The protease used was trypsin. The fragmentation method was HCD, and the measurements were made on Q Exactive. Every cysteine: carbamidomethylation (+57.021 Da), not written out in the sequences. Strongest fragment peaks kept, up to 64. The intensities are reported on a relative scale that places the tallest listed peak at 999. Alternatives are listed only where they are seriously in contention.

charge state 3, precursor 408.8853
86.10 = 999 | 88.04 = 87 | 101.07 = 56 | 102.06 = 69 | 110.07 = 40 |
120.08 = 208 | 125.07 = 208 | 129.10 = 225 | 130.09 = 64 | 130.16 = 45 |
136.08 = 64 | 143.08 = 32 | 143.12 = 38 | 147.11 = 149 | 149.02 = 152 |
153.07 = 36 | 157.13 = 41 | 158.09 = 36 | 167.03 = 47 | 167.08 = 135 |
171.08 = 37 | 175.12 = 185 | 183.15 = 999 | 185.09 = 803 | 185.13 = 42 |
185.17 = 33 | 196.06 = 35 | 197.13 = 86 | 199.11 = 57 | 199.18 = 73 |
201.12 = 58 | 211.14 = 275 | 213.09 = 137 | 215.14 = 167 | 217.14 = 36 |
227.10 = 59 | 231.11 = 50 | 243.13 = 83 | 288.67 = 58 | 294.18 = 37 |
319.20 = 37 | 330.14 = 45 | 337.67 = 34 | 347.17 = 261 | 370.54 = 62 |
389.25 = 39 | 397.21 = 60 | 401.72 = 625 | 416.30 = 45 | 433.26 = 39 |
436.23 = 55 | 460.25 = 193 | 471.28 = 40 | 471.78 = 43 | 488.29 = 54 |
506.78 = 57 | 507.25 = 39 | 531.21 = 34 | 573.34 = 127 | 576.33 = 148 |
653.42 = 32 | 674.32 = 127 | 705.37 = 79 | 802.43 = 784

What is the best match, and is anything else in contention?
1. DPPIPECLRK, 0.99

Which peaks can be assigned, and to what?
[(86.10, "L/I immonium"), (88.04, "a1"), (102.06, "E immonium"), (129.10, "y1-H2O"), (130.09, "y1-NH3"), (147.11, "y1"), (183.15, "int PI-CO"), (185.09, "a2"), (199.11, "int PE-CO"), (211.14, "int PI"), (213.09, "b2"), (227.10, "int PE"), (288.67, "y4 2+"), (370.54, "y9 3+"), (401.72, "y6 2+"), (416.30, "y3"), (506.78, "y8 2+"), (576.33, "y4"), (705.37, "y5"), (802.43, "y6")]